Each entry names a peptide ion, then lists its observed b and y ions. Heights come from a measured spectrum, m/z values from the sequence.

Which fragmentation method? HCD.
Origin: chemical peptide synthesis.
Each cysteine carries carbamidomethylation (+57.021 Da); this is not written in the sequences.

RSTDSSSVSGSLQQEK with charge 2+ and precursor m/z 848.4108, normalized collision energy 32
147.113 / 42 y1
276.155 / 35 y2
404.214 / 31 y3
460.215 / 100 b4
532.273 / 20 y4
789.410 / 27 y7
820.380 / 45 b8
876.442 / 22 y8
907.412 / 43 b9
964.433 / 29 b10
1051.465 / 51 b11
1164.549 / 69 b12
1236.607 / 41 y12
1292.608 / 92 b13
1420.666 / 39 b14
1549.709 / 37 b15

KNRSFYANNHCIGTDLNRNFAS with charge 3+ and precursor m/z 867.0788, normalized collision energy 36
106.050 / 5 y1
177.087 / 7 y2
398.709 / 3 b6 2+
399.246 / 11 b3
434.227 / 6 b7 2+
491.249 / 10 b8 2+
548.270 / 23 b9 2+
594.299 / 87 y5
616.800 / 100 b10 2+
633.347 / 10 b5
696.815 / 65 b11 2+
708.342 / 26 y6
752.852 / 11 y13 2+
753.357 / 25 b12 2+
781.868 / 7 b13 2+
796.410 / 12 b6
821.426 / 63 y7
832.392 / 20 b14 2+
866.895 / 22 y15 2+
889.905 / 13 b15 2+
936.453 / 17 y8
946.447 / 5 b16 2+
981.490 / 26 b8
1037.501 / 16 y9
1094.522 / 100 y10
1095.533 / 98 b9
1207.607 / 55 y11
1232.592 / 11 b10
1367.637 / 30 y12

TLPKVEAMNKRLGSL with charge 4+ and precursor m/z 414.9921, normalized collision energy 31
132.102 / 16 y1
215.139 / 14 b2
219.134 / 3 y2
276.155 / 2 y3
389.239 / 1 y4
394.243 / 4 y7 2+
449.259 / 4 y12 3+
459.763 / 4 y8 2+
481.610 / 100 y13 3+
495.282 / 16 y9 2+
519.304 / 3 y14 3+
545.341 / 9 y5
559.803 / 15 y10 2+
609.337 / 62 y11 2+
673.385 / 48 y12 2+
721.911 / 4 y13 2+
787.478 / 10 y7
918.519 / 4 y8
989.556 / 6 y9
1118.599 / 5 y10

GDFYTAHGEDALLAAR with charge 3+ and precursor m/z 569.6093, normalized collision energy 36
173.056 / 15 b2
175.119 / 28 y1
215.642 / 3 y4 2+
246.156 / 11 y2
272.184 / 1 y5 2+
317.193 / 56 y3
320.124 / 10 b3
430.277 / 80 y4
526.778 / 100 y10 2+
543.361 / 25 y5
562.296 / 16 y11 2+
584.235 / 1 b5
612.820 / 20 y12 2+
614.398 / 28 y6
655.272 / 1 b6
694.352 / 22 y13 2+
729.425 / 19 y7
767.886 / 5 y14 2+
792.331 / 3 b7
849.353 / 1 b8
858.468 / 14 y8
915.489 / 79 y9
978.395 / 1 b9
1052.548 / 14 y10
1093.422 / 5 b10
1123.585 / 6 y11
1164.459 / 7 b11
1224.633 / 3 y12
1277.543 / 2 b12

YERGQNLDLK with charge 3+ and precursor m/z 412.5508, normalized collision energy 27
147.113 / 39 y1
225.111 / 2 b3 2+
244.658 / 3 y4 2+
253.622 / 1 b4 2+
260.197 / 97 y2
293.113 / 5 b2
317.651 / 4 b5 2+
374.672 / 10 b6 2+
375.224 / 26 y3
431.214 / 4 b7 2+
449.214 / 3 b3
472.270 / 25 y8 2+
488.308 / 16 y4
488.728 / 8 b8 2+
506.236 / 4 b4
536.791 / 100 y9 2+
602.351 / 16 y5
634.294 / 20 b5
748.337 / 29 b6
787.431 / 1 y7
861.421 / 1 b7
976.448 / 6 b8